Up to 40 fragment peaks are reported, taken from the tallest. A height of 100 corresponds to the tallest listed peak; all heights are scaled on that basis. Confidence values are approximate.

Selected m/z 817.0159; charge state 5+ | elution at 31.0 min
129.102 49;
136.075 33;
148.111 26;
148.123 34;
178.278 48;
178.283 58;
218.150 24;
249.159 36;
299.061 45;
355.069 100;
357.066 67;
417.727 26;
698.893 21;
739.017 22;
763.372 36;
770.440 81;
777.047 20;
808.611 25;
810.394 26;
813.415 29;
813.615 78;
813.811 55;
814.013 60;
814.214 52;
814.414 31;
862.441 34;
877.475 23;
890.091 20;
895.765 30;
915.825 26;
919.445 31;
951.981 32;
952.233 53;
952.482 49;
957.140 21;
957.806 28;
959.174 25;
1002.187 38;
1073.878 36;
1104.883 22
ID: YISRDQVSEEETNHERQILTQQALQEGKPENIVAK, probability 0.90
Molecular formula: C173H282N52O62 | Explained intensity: 52% | Bonds covered: 11 of 34 | Precursor neutral mass: 4080.043 Da | Residues whose order the peaks leave open: Y1-Q6, S8-E11, T12-I18, Q25-K28, P29-V33, A34-K35
Peaks accounted for: 129.102 y1-H2O; 136.075 Y immonium; 218.150 y2; 249.159 a2; 698.893 y13²⁺; 739.017 b18³⁺; 763.372 b6; 770.440 y7; 810.394 b20³⁺; 813.415 prec-H2O⁵⁺; 813.615 prec-NH3⁵⁺; 813.811 prec-NH3⁵⁺ isotope; 814.013 prec-NH3⁵⁺ 2nd isotope; 814.214 prec-NH3⁵⁺ 3rd isotope; 862.441 b7; 877.475 y16²⁺; 895.765 b22³⁺; 915.825 y24³⁺; 919.445 b23³⁺; 957.140 b24³⁺; 1073.878 y28³⁺

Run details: Derived from Bacillus subtilis subsp. subtilis str. 168. Conditions of this sample: strain: 168; material: cells, soluble proteome; treatment: in-cell crosslinking with DSSO; extract: crosslinked peptides enriched by cation exchange and size exclusion chromatography. Enzyme: trypsin. The instrument was Orbitrap Fusion Lumos.